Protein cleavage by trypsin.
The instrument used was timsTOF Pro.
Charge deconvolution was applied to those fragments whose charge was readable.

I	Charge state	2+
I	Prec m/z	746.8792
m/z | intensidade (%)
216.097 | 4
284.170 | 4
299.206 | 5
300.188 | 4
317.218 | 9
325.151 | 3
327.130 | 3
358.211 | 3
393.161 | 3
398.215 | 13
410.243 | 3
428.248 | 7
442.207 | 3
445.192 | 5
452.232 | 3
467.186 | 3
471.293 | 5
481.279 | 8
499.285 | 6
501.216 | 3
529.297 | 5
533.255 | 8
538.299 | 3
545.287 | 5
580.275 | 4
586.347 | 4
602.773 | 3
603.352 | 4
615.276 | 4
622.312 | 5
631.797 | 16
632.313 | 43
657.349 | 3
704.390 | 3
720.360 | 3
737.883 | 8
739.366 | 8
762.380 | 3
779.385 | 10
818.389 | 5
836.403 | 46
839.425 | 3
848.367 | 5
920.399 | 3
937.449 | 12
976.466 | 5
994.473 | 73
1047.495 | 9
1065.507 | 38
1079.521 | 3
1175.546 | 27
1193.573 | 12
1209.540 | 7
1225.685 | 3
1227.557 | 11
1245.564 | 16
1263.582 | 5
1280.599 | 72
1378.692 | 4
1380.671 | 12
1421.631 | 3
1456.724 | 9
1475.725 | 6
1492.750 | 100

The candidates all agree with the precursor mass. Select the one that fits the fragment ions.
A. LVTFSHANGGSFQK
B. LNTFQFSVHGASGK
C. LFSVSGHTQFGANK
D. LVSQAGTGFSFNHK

Answer: D

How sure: 0.99
Assigned peaks:
216.10: SQ internal
284.17: y2
300.19: b3
398.22: y3
410.24: b4-H2O
428.25: b4
471.29: a5
481.28: b5-H2O
499.29: b5
533.26: y10^2
538.30: b6-H2O
545.29: y4
631.80: y12-H2O^2
632.31: y5
657.35: b7
737.88: p-H2O^2
779.39: y6
818.39: y7-H2O
836.40: y7
937.45: y8
976.47: y9-H2O
994.47: y9
1047.50: y10-H2O
1065.51: y10
1175.55: y11-H2O
1193.57: y11
1263.58: y12-NH3
1280.60: y12
1492.75: p